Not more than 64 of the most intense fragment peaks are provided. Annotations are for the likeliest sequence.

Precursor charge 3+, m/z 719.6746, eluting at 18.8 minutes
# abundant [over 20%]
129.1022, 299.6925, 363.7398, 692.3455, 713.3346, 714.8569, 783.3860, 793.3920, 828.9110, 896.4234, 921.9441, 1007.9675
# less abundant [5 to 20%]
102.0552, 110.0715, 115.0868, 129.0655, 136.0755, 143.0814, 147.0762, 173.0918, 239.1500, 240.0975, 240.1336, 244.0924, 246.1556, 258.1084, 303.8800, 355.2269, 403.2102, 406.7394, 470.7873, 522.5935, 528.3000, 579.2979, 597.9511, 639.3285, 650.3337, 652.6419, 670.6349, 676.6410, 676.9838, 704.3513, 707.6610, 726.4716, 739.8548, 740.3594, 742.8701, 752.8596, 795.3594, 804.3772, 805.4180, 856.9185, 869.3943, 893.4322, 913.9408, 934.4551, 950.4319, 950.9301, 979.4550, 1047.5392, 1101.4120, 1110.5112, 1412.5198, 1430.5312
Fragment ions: y10++ = 579.2979; y12++ +PE = 692.3455; y13++ +T = 742.8701; y14++ +T = 793.3920; y15++ +A = 828.9110; y16++ +E = 893.4322; y17++ +G = 921.9441; y18++ +D = 979.4550; y19++ +G = 1007.9675; b2 +AA = 143.0814; a2 = 115.0868; internal-GEA-H2O = 240.0975; internal-AGD = 244.0924; internal-GEA = 258.1084; imm(E) = 102.0552
Suggested sequence: AAGDGEATTPEERESPTVSPR (prob. 0.90)
PTMs: none
Intensity explained: 30%
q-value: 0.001
Protein match: Alpha-protein kinase 3 (ALPK3, Q96L96)
Location: 1174-1194
Protein's organism: Homo sapiens
Neutral mass: 2156.002 Da
Stretches of unproven order: P10-E11, E12-R21

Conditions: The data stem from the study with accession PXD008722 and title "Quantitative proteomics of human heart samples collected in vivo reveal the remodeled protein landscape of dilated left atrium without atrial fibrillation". The origin of the sample is Homo sapiens. Sample details: material: right atrium biopsy; clinical group: mitral valve regurgitation; fraction: 5. The digest was prepared with trypsin. Peptides were fragmented with HCD and the spectra were recorded on Q Exactive.